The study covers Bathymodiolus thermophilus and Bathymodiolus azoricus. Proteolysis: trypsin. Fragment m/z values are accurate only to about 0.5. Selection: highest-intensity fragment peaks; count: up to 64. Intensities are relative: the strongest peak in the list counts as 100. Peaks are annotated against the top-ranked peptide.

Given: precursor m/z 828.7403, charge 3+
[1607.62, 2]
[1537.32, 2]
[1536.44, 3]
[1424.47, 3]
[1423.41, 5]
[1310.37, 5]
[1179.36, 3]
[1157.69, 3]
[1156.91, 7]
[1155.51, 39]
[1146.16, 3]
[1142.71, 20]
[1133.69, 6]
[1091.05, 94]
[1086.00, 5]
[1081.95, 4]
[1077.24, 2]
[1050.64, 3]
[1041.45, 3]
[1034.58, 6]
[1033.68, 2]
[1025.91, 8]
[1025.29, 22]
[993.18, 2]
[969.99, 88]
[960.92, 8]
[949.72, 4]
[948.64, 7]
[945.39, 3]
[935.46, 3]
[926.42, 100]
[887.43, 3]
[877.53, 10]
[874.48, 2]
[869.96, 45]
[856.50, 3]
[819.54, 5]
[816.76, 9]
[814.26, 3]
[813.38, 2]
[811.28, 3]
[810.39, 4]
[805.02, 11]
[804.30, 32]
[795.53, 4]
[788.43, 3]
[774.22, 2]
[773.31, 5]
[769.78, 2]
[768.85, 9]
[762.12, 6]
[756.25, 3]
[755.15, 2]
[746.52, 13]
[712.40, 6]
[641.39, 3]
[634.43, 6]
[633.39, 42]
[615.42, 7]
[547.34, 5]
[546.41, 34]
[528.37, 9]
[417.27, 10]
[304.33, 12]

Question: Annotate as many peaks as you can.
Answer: 304.33 is y2, 417.27 is y3, 546.41 is y4, 633.39 is y5, 746.52 is y6, 877.53 is y7, 948.64 is y8, 856.50 is y15++, 993.18 is y18++, 1050.64 is y19++, 1142.71 is y21++, 945.39 is b10, 712.40 is b14++, 768.85 is b15++, 804.30 is b16++, 869.96 is b17++, 926.42 is b18++, 969.99 is b19++, 1034.58 is b20++, 1091.05 is b21++, 1155.51 is b22++, 528.37 is y4-H2O, 1077.24 is y20-H2O++, 1133.69 is y21-H2O++, 795.53 is b16-H2O++, 960.92 is b19-H2O++, 1025.91 is b20-H2O++, 547.34 is y4 M+1, 634.43 is y5 M+1, 949.72 is y8 M+1

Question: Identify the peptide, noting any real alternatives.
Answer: TVLADDSAGDYAMILAMLSELER 0.99

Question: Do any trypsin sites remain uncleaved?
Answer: Zero.